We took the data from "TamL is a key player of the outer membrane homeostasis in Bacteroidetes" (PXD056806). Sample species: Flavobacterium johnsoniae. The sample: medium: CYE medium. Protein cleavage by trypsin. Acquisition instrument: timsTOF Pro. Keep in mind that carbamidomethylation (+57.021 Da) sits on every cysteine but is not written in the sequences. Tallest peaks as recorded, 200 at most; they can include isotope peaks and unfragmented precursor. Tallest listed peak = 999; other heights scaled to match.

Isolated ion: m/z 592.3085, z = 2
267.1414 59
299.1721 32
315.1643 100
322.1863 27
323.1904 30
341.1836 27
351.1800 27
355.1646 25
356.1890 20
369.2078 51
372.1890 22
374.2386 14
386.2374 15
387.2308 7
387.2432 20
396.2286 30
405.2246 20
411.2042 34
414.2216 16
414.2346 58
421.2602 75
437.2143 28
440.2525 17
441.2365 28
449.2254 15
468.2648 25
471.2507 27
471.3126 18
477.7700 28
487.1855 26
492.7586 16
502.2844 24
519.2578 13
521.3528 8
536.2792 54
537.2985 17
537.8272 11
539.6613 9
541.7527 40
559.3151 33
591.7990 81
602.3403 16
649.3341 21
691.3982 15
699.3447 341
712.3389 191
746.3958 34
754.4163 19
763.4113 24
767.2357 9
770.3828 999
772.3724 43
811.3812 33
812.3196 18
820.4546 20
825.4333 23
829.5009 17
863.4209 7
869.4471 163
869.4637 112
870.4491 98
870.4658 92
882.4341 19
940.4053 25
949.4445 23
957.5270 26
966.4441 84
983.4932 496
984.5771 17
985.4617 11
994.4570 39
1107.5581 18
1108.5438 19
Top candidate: SINVAYDFVR
Posterior probability: 0.99
Modified residues: none
Chemical formula: C54H82N14O16
Matched intensity: 57%
Bonds covered: 6 of 9
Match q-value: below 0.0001
Peaks accounted for: [(315.1643, "b3+"), (386.2374, "a4+"), (396.2286, "b4-H2O+"), (414.2346, "b4+"), (421.2602, "y3+"), (519.2578, "y4-NH3+"), (536.2792, "y4+"), (699.3447, "y5+"), (770.3828, "y6+"), (869.4471, "y7+"), (870.4491, "y7+ iso1"), (983.4932, "y8+")]